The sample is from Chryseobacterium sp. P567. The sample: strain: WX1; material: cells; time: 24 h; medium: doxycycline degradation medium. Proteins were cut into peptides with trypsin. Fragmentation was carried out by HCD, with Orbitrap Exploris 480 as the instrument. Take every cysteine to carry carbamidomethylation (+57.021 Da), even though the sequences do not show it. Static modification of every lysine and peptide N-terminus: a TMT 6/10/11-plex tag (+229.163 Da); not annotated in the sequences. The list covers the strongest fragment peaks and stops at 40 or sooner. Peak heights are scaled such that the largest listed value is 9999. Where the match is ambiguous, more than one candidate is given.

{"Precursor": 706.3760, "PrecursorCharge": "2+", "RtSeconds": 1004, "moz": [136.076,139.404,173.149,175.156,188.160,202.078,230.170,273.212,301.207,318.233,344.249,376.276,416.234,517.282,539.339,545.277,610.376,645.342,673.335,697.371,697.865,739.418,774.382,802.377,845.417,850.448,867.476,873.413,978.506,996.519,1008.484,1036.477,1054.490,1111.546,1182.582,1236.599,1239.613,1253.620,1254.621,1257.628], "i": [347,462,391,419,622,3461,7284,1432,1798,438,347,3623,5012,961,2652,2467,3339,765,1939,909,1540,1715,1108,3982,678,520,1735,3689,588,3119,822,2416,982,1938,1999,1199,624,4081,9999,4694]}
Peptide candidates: {"ADEQEAYK": 0.99}
PTMs: only the fixed ones
Molecular formula: C56[13C]8H100N12[15N]2O21
Theoretical neutral mass: 1410.7397 Da
Bond coverage: 7 of 7
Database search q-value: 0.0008
Order not fixed by the main ion series: none
Explained peaks: Imm-Y (136.076), whole tag (230.170), a1 (273.212), b1 (301.207), y1 (376.276), b2 (416.234), a3 (517.282), y2 (539.339), b3 (545.277), y3 (610.376), a4 (645.342), b4 (673.335), prec-H2O++ (697.371), prec-NH3++ (697.865), y4 (739.418), a5 (774.382), b5 (802.377), a6 (845.417), y5-NH3 (850.448), y5 (867.476), b6 (873.413), y6-H2O (978.506), y6 (996.519), a7 (1008.484), b7 (1036.477), y7 (1111.546)